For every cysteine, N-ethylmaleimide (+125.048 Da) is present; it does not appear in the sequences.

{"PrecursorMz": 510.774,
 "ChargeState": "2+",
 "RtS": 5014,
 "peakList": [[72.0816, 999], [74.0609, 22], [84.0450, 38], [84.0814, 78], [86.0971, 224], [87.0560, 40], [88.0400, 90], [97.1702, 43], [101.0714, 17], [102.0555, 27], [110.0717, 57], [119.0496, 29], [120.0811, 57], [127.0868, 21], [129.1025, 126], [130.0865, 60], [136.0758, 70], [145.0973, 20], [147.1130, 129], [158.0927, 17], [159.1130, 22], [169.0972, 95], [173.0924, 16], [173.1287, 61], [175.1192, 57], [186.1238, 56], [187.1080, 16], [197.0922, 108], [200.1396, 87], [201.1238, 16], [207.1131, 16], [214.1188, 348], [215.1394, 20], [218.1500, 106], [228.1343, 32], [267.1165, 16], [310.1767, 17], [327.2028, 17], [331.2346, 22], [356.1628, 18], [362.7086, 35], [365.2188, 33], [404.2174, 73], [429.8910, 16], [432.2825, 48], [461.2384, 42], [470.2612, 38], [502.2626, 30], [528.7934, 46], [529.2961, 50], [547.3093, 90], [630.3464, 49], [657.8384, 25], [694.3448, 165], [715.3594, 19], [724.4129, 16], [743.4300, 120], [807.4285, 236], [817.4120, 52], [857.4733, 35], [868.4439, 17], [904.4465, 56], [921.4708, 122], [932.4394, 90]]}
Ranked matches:
  VNLM(ox)DTIAK (confident)
Calculated monoisotopic mass: 1019.5321 Da | Share of listed intensity explained: 77% | Bonds covered: 8 of 8 | Neutral mass: 1019.533 Da
Fragment ions: y1 147.11; y2 218.15; y3 331.23; y4 432.28; y5 547.31; y6 694.34; y7 807.43; y7++ 404.22; y8 921.47; y8++ 461.24; b2 214.12; b3 327.20; y1-H2O 129.10; y1-NH3 130.09; y2-H2O 200.14; y2-NH3 201.12; y5-H2O 529.30; y6-CH4SO 630.35; y7-CH4SO 743.43; y8-CH4SO 857.47; y8-NH3 904.45; b2-NH3 197.09; b3-NH3 310.18; a2 186.12; parent-NH3++ 502.26; internal TI 215.14; internal NL 228.13; immonium V 72.08; immonium T 74.06; immonium K-NH3 84.08; immonium L/I 86.10; immonium N 87.06; immonium D 88.04

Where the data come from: The sample material stems from Drosophila melanogaster. Conditions of this sample: strain: S2R+; material: cells; genotype: control knockdown (lacZ dsRNA). Proteolytic enzyme: trypsin. Spectra were acquired by HCD fragmentation; the instrument was Q Exactive Plus.